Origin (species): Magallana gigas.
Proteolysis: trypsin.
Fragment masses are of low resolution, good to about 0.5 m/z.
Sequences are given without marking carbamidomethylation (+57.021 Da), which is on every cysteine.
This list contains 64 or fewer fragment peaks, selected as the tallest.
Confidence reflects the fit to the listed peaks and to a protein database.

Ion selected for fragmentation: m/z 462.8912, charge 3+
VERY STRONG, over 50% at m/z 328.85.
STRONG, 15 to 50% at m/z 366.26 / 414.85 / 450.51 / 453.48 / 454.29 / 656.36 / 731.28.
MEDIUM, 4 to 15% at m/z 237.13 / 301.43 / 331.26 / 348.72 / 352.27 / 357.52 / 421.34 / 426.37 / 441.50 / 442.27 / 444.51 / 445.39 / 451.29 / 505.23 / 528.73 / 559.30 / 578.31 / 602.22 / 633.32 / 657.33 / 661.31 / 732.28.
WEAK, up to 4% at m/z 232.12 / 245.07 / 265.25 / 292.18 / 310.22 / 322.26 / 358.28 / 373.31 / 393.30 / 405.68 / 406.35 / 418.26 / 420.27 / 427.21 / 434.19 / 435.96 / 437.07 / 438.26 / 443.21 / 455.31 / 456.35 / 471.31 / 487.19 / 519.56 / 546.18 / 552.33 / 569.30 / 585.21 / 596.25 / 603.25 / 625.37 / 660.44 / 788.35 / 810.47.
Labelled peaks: y2+ 232.12, y6++ 328.85, y3+ 331.26, b6++ 366.26, y7++ 393.30, b7++ 414.85, y8++ 450.51, b4+ 487.19, b9++ 528.73, y5+ 559.30, b10++ 578.31, b5+ 602.22, b5+ iso1 603.25, y6+ 656.36, y6+ iso1 657.33, b6+ 731.28, b6+ iso1 732.28
Suggested sequence: RSENDEPVEVGR (confident, 99%)
Mods: none
Formula: C55H91N19O23
Calculated monoisotopic mass: 1385.6535 Da
Precursor error: -1.3 ppm
Matched intensity: 57%
Bond coverage: 6 of 11